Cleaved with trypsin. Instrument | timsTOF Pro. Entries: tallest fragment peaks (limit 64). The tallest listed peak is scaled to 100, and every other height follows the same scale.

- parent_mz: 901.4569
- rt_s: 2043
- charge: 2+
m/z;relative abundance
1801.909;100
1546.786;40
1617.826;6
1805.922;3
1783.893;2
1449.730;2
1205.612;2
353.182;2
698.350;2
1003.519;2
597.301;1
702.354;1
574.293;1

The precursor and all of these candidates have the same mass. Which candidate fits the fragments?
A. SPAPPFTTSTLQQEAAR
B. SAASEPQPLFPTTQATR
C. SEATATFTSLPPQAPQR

SPAPPFTTSTLQQEAAR, choice A. Count of matched b and y ions: 10 for A, 0 for B and 0 for C.

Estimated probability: 0.99
Interpreted peaks:
353.182	b4
574.293	y5
597.301	b6
698.350	b7
702.354	y6
1003.519	y9
1205.612	y11
1449.730	y13
1546.786	y14
1617.826	y15
1801.909	parent